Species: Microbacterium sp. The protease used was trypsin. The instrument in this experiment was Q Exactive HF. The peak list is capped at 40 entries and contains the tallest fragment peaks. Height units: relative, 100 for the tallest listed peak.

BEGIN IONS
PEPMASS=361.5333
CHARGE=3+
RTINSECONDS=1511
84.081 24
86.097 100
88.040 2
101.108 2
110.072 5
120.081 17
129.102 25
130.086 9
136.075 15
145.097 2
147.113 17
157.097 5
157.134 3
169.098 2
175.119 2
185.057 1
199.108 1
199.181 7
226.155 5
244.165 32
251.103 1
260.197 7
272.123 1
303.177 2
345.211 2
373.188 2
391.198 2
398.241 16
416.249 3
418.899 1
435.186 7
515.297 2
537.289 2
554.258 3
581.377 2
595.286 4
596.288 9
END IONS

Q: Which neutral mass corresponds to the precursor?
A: 1081.578 Da. Working: subtract the proton mass 1.00728 from the m/z, then multiply by 3.

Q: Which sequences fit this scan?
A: FKDYIATPK - 99%

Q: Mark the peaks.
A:
mz,ion
86.097,immonium L/I
244.165,y2
129.102,y1-H2O
84.081,immonium K-NH3
147.113,y1
120.081,immonium F
398.241,y4-H2O
136.075,immonium Y
130.086,y1-NH3
226.155,y2-H2O
554.258,b4
416.249,y4
345.211,y3
88.040,immonium D
391.198,b3
101.108,immonium K
373.188,b3-H2O
199.108,int(TP)

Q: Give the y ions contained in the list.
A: y1, y2, y3 and y4.